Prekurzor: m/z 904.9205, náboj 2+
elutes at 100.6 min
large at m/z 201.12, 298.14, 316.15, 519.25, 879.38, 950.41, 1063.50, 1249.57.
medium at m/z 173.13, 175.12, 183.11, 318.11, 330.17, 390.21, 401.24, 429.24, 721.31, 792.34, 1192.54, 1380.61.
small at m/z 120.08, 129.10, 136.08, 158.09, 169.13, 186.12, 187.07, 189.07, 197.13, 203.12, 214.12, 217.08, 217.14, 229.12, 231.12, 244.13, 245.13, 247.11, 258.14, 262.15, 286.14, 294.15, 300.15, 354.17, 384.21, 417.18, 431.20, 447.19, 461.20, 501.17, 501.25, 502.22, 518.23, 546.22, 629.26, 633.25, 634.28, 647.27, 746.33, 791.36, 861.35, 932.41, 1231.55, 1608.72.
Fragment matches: y1 +R at 175.12 | y2 +S at 262.15 | y3 +Q at 390.21 | y4 +E at 519.25 | y5 +D at 634.28 | y6 +S at 721.31 | y7 +A at 792.34 | y8 +S at 879.38 | y9 +A at 950.41 | y10 +I at 1063.50 | y11 +E at 1192.54 | y12 +G at 1249.57 | y13 +M at 1380.61 | y15 +DI at 1608.72 | b2 +VT at 201.12 | b3 +D at 316.15 | b4 +I at 429.24 | b7 +MGE at 746.33 | y1-NH3 at 158.09 | y4-H2O at 501.25 | y4-NH3 at 502.22 | y9-H2O at 932.41 | y12-H2O at 1231.55 | b2-H2O at 183.11 | b3-H2O at 298.14 | a2 at 173.13 | a4 at 401.24 | int GE at 187.07 | int MG at 189.07 | int TD at 217.08 | int DI at 229.12 | int GEI at 300.15 | int MGE at 318.11 | int TDI at 330.17 | int DIMG at 417.18 | int IMGE at 431.20 | int TDIM at 461.20
Peptide matches:
* VTDIMGEIASASDEQSR: 0.99
Modifications: none; Chemical formula: C72H121N21O31S; Calculated monoisotopic mass: 1807.8258 Da; Precursor error: +0.4 ppm; Explained intensity: 84%; Protein: Methyl-accepting chemotaxis protein (PMI1666, B4EYQ1); Organism: Proteus mirabilis; Observed mass: 1807.826 Da

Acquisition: Organisms in this study: Candida albicans and Proteus mirabilis HI4320. Sample details: strain: HI4320; medium: KBM cell culture medium; treatment: none (unconditioned medium); time: 5 h. The protease used was trypsin. Spectra were acquired on Q Exactive HF.